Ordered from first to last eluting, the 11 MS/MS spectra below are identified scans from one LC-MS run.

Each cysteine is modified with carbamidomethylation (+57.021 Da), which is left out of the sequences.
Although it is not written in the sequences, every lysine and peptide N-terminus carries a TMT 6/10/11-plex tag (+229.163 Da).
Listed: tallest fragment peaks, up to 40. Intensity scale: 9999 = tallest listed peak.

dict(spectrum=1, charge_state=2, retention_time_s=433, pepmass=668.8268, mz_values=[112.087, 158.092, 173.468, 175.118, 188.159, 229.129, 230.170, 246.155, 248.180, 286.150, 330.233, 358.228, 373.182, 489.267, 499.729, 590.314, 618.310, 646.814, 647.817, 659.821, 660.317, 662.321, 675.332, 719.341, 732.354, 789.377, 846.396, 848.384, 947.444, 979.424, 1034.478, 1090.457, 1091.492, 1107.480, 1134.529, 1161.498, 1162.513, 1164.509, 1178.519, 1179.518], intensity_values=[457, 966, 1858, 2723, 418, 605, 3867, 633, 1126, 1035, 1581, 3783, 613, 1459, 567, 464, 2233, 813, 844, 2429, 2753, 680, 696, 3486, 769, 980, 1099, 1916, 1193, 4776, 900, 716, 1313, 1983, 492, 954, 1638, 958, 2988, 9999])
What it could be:
  QMEGGGGTSGAR	firm
Mods: only the fixed ones
Formula: C49[13C]4H90N17[15N]O20S
Calculated mass: 1335.6404 Da
Mass error: -1.0 ppm
Bond coverage: 11 of 11
Species: Chaetomium thermophilum
Annotated peaks: 112.087 -> imm R-NH3, 158.092 -> y_1-NH3+, 175.118 -> y_1+, 229.129 -> y_2-NH3+, 230.170 -> intact tag, 246.155 -> y_2+, 286.150 -> y_3-NH3+, 330.233 -> a_1+, 358.228 -> b_1+, 373.182 -> y_4-NH3+, 489.267 -> b_2+, 590.314 -> a_3+, 618.310 -> b_3+, 659.821 -> p-H2O++, 660.317 -> p-NH3++, 662.321 -> y_8+, 675.332 -> b_4+, 719.341 -> y_9+, 732.354 -> b_5+, 789.377 -> b_6+, 846.396 -> b_7+, 848.384 -> y_10+, 947.444 -> b_8+, 979.424 -> y_11+, 1034.478 -> b_9+, 1091.492 -> b_10+

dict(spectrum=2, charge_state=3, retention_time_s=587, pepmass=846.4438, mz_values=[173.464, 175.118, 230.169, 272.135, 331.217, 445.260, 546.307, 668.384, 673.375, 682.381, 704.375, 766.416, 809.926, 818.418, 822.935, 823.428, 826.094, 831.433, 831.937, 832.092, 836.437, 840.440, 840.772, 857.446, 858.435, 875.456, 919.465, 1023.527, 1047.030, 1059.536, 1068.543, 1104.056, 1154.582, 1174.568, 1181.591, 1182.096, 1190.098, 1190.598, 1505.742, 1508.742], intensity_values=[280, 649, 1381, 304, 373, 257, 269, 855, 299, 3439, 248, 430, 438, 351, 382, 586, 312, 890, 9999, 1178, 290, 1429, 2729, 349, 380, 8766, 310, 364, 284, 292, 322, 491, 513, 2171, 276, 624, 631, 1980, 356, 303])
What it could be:
  TNTSANTSKPSDPTSSTINR	firm
Mods: only the fixed ones
Formula: C98[13C]8H179N29[15N]2O40
Calculated mass: 2536.3135 Da
Mass error: -1.5 ppm
Bond coverage: 11 of 19
Species: Chaetomium thermophilum
Annotated peaks: 175.118 -> y_1+, 230.169 -> intact tag, 272.135 -> y_2-NH3+, 331.217 -> b_1+, 445.260 -> b_2+, 546.307 -> b_3+, 673.375 -> b_9-H2O++, 682.381 -> b_9++, 704.375 -> b_5+, 766.416 -> y_12++, 809.926 -> y_13++, 818.418 -> b_6+, 822.935 -> b_12-H2O++, 823.428 -> b_12-NH3++, 831.937 -> b_12++, 840.440 -> p-H2O+++, 840.772 -> p-NH3+++, 857.446 -> y_8-H2O+, 858.435 -> y_8-NH3+, 875.456 -> y_8+, 919.465 -> b_7+, 1047.030 -> y_18++, 1059.536 -> b_17-H2O++, 1068.543 -> b_17++, 1104.056 -> y_19++, 1174.568 -> y_11+, 1182.096 -> b_19++

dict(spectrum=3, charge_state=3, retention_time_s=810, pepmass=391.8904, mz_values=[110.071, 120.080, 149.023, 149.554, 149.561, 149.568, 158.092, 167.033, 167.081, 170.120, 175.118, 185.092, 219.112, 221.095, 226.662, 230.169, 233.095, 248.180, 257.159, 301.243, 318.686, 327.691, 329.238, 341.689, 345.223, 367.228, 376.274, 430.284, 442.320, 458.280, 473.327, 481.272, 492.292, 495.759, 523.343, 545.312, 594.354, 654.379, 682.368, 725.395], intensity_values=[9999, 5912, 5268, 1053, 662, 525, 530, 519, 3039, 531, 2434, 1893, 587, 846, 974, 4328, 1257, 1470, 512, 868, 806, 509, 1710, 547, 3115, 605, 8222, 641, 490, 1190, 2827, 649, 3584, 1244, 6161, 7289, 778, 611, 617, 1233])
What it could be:
  VTDHFAVR	firm
Mods: only the fixed ones
Formula: C50[13C]4H85N14[15N]O14
Calculated mass: 1172.6505 Da
Mass error: -1.0 ppm
Bond coverage: 6 of 7
Species: Chaetomium thermophilum
Annotated peaks: 110.071 -> imm H, 120.080 -> imm F, 158.092 -> y_1-NH3+, 175.118 -> y_1+, 219.112 -> int(FA), 230.169 -> intact tag, 257.159 -> y_2-NH3+, 301.243 -> a_1+, 329.238 -> b_1+, 341.689 -> b_4++, 345.223 -> y_3+, 430.284 -> b_2+, 492.292 -> y_4+, 545.312 -> b_3+, 654.379 -> a_4+, 682.368 -> b_4+

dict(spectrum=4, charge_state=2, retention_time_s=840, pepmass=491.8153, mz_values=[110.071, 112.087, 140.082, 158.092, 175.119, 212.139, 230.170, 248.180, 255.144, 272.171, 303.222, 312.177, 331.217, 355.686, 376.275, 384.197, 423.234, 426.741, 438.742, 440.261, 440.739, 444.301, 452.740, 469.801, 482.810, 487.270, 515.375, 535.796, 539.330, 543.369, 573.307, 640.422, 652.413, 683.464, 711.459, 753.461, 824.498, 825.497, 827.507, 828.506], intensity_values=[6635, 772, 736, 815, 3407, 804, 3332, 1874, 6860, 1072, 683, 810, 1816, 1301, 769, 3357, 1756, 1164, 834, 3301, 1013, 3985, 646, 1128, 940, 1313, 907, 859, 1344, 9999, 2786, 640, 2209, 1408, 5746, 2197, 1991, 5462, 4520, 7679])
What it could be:
  TLVPAPR	firm
Mods: only the fixed ones
Formula: C42[13C]4H80N11[15N]O11
Calculated mass: 981.6174 Da
Mass error: -1.4 ppm
Bond coverage: 6 of 6
Species: Chaetomium thermophilum
Annotated peaks: 112.087 -> imm R-NH3, 158.092 -> y_1-NH3+, 175.119 -> y_1+, 230.170 -> intact tag, 255.144 -> y_2-NH3+, 272.171 -> y_2+, 303.222 -> a_1+, 331.217 -> b_1+, 423.234 -> y_4-NH3+, 440.261 -> y_4+, 444.301 -> b_2+, 482.810 -> p-H2O++, 515.375 -> a_3+, 539.330 -> y_5+, 543.369 -> b_3+, 640.422 -> b_4+, 652.413 -> y_6+, 683.464 -> a_5+, 711.459 -> b_5+

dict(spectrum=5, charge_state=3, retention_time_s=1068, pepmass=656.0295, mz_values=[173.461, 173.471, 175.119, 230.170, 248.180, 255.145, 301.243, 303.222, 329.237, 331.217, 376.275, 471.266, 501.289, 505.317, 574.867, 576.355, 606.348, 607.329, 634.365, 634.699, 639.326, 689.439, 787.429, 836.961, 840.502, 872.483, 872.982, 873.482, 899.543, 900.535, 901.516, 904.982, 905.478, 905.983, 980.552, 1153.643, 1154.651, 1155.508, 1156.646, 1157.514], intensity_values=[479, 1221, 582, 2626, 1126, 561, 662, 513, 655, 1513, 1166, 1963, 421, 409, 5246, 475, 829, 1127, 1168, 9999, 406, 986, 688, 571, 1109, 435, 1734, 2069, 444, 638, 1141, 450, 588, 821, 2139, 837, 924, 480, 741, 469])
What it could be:
  VFTQM[+15.9949]GRPDLAEK	good
Mods: oxidation on M5
Formula: C81[13C]8H146N20[15N]2O25S
Calculated mass: 1965.0759 Da
Mass error: -4.7 ppm
Bond coverage: 6 of 12
Species: Chaetomium thermophilum
Annotated peaks: 230.170 -> intact tag, 301.243 -> a_1+, 329.237 -> b_1+, 376.275 -> y_1+, 505.317 -> y_2+, 576.355 -> y_3+, 634.699 -> p-CH4SO+++, 639.326 -> b_9++, 689.439 -> y_4+, 901.516 -> y_6+

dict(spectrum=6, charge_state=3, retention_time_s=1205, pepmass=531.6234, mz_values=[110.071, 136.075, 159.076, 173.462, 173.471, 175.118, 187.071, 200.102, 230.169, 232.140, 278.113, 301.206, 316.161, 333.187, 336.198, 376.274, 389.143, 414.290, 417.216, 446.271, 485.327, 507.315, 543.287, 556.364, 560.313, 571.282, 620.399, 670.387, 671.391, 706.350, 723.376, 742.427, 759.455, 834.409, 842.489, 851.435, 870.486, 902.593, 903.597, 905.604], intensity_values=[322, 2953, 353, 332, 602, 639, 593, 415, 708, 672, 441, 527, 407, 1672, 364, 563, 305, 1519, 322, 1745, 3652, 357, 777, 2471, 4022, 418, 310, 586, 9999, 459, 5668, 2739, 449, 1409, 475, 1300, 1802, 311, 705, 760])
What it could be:
  ALAADAQYNLTGR	firm
Mods: only the fixed ones
Formula: C66[13C]4H114N19[15N]O22
Calculated mass: 1591.8521 Da
Mass error: -2.3 ppm
Bond coverage: 12 of 12
Species: Chaetomium thermophilum
Annotated peaks: 136.075 -> imm Y, 159.076 -> int(TG), 175.118 -> y_1+, 187.071 -> int(AD), 200.102 -> int(AQ), 230.169 -> intact tag, 232.140 -> y_2+, 278.113 -> int(YN), 301.206 -> b_1+, 316.161 -> y_3-NH3+, 333.187 -> y_3+, 414.290 -> b_2+, 417.216 -> y_7-H2O++, 446.271 -> y_4+, 485.327 -> b_3+, 543.287 -> y_5-NH3+, 556.364 -> b_4+, 560.313 -> y_5+, 671.391 -> b_5+, 706.350 -> y_6-NH3+, 723.376 -> y_6+, 742.427 -> b_6+, 834.409 -> y_7-NH3+, 842.489 -> a_7+, 851.435 -> y_7+, 870.486 -> b_7+

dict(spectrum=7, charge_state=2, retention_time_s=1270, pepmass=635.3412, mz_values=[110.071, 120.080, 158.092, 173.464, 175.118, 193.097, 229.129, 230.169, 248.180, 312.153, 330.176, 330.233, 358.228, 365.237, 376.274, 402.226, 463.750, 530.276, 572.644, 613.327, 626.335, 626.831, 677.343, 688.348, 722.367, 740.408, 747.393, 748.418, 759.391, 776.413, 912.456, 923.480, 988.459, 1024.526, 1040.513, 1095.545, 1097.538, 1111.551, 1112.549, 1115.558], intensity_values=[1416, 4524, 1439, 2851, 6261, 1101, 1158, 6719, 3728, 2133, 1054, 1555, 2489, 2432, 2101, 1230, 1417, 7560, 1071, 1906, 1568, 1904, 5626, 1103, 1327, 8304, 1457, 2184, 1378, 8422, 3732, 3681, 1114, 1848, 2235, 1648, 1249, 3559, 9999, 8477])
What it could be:
  QGDFVFTAR	firm
Mods: only the fixed ones
Formula: C55[13C]4H89N14[15N]O16
Calculated mass: 1268.6716 Da
Mass error: -3.0 ppm
Bond coverage: 7 of 8
Species: Chaetomium thermophilum
Annotated peaks: 120.080 -> imm F, 158.092 -> y_1-NH3+, 175.118 -> y_1+, 229.129 -> y_2-NH3+, 230.169 -> intact tag, 330.176 -> y_3-NH3+, 330.233 -> a_1+, 358.228 -> b_1+, 530.276 -> b_3+, 626.335 -> p-H2O++, 626.831 -> p-NH3++, 677.343 -> b_4+, 740.408 -> y_6+, 748.418 -> a_5+, 759.391 -> b_5-NH3+, 776.413 -> b_5+, 912.456 -> y_8+, 923.480 -> b_6+, 1024.526 -> b_7+

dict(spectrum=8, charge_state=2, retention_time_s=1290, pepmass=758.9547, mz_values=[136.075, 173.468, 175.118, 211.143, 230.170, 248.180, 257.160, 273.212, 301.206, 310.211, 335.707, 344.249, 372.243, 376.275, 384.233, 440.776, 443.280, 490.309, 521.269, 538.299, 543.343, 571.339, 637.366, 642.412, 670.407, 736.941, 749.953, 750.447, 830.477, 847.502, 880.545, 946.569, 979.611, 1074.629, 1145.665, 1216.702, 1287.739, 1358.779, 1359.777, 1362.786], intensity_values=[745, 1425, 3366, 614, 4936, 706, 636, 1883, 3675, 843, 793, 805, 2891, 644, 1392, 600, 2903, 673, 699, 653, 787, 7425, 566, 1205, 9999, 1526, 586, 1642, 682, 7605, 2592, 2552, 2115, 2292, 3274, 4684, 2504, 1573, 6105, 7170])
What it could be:
  AAAQVPIVYTVR	firm
Mods: only the fixed ones
Formula: C67[13C]4H118N17[15N]O18
Calculated mass: 1515.8976 Da
Mass error: -1.8 ppm
Bond coverage: 9 of 11
Species: Chaetomium thermophilum
Annotated peaks: 136.075 -> imm Y, 175.118 -> y_1+, 211.143 -> int(PI), 230.170 -> intact tag, 257.160 -> y_2-NH3+, 273.212 -> a_1+, 301.206 -> b_1+, 310.211 -> int(VPI), 344.249 -> a_2+, 372.243 -> b_2+, 443.280 -> b_3+, 521.269 -> y_4-NH3+, 538.299 -> y_4+, 543.343 -> a_4+, 571.339 -> b_4+, 637.366 -> y_5+, 642.412 -> a_5+, 670.407 -> b_5+, 749.953 -> p-H2O++, 750.447 -> y_6+, 830.477 -> y_7-NH3+, 847.502 -> y_7+, 880.545 -> b_7+, 946.569 -> y_8+, 979.611 -> b_8+, 1074.629 -> y_9+, 1145.665 -> y_10+, 1216.702 -> y_11+

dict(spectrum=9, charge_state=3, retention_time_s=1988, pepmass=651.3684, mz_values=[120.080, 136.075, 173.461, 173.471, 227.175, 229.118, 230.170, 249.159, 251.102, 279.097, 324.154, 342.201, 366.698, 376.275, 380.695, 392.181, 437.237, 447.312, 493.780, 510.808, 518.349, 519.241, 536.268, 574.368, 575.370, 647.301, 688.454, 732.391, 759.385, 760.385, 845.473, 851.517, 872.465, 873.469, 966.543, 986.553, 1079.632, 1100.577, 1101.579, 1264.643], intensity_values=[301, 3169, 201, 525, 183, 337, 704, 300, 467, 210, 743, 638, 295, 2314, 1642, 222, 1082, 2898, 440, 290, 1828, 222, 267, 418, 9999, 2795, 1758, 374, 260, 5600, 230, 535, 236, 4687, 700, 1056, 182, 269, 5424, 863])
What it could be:
  ECQLLIDYLGAAK	firm
Mods: only the fixed ones
Formula: C82[13C]8H148N18[15N]2O25S
Calculated mass: 1951.0854 Da
Mass error: -1.1 ppm
Bond coverage: 11 of 12
Species: Chaetomium thermophilum
Annotated peaks: 136.075 -> imm Y, 227.175 -> int(LL), 229.118 -> int(ID), 230.170 -> intact tag, 251.102 -> int(DY-CO), 279.097 -> int(DY), 342.201 -> int(LID), 376.275 -> y_1+, 392.181 -> int(IDY), 447.312 -> y_2+, 518.349 -> y_3+, 519.241 -> b_2+, 575.370 -> y_4+, 647.301 -> b_3+, 688.454 -> y_5+, 732.391 -> a_4+, 760.385 -> b_4+, 845.473 -> a_5+, 851.517 -> y_6+, 873.469 -> b_5+, 966.543 -> y_7+, 986.553 -> b_6+, 1079.632 -> y_8+, 1101.579 -> b_7+, 1264.643 -> b_8+

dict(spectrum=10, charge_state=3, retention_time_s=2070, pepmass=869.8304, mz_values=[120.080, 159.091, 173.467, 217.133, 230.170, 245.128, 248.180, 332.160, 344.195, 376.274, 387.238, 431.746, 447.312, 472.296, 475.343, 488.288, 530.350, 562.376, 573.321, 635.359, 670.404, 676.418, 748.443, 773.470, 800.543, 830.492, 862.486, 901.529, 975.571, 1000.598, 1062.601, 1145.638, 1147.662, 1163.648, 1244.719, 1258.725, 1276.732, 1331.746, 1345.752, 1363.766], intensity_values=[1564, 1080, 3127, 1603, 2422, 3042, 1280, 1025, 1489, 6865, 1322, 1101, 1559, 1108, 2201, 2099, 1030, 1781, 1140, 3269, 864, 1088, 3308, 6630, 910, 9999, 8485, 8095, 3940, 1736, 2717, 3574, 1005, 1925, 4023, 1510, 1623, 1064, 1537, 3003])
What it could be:
  ELYLNLSTLSPFVAGPNSVK	firm
Mods: only the fixed ones
Formula: C115[13C]8H197N25[15N]2O34
Calculated mass: 2606.4725 Da
Mass error: -1.2 ppm
Bond coverage: 18 of 19
Species: Chaetomium thermophilum
Annotated peaks: 120.080 -> imm F, 217.133 -> int(PF-CO), 230.170 -> intact tag, 245.128 -> int(PF), 332.160 -> int(SPF), 344.195 -> int(PFV), 376.274 -> y_1+, 387.238 -> y_5++, 472.296 -> b_2+, 475.343 -> y_2+, 562.376 -> y_3+, 635.359 -> b_3+, 676.418 -> y_4+, 748.443 -> b_4+, 773.470 -> y_5+, 830.492 -> y_6+, 862.486 -> b_5+, 901.529 -> y_7+, 975.571 -> b_6+, 1000.598 -> y_8+, 1062.601 -> b_7+, 1145.638 -> b_8-H2O+, 1147.662 -> y_9+, 1163.648 -> b_8+, 1244.719 -> y_10+, 1258.725 -> b_9-H2O+, 1276.732 -> b_9+, 1331.746 -> y_11+, 1345.752 -> b_10-H2O+, 1363.766 -> b_10+

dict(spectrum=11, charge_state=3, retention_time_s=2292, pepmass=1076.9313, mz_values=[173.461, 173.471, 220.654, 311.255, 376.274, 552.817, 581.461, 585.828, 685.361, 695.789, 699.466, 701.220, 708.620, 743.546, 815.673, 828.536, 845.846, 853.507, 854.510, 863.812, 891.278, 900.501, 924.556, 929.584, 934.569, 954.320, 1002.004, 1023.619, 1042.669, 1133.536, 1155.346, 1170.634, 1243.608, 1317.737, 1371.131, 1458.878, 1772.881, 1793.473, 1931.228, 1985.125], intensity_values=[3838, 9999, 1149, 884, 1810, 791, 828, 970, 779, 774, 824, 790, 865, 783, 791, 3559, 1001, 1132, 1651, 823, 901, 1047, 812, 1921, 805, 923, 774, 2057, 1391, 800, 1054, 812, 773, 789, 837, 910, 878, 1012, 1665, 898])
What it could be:
  LPNWLAVM[+15.9949]SESAEITDALLTPELIK	good
Mods: oxidation on M8
Formula: C141[13C]8H244N30[15N]2O44S
Calculated mass: 3227.7769 Da
Mass error: -1.5 ppm
Bond coverage: 8 of 24
Species: Chaetomium thermophilum
Annotated peaks: 376.274 -> y_1+, 828.536 -> y_5+, 853.507 -> b_5+, 924.556 -> b_6+, 929.584 -> y_6+, 1023.619 -> b_7+, 1042.669 -> y_7+, 1170.634 -> b_8+

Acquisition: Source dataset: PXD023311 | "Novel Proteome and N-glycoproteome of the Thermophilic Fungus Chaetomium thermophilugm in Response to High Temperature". The sample derives from Thermochaetoides thermophila. Conditions of this sample: strain: CGMCC 3.17990; material: mycelium; medium: CCM medium; time: 3 days growth; temperature: 30, 50 and 55 °C mixed in one TMT set; fraction: 8. For digestion, trypsin was used. The mass spectrometer used was Q Exactive Plus, with HCD as the fragmentation method.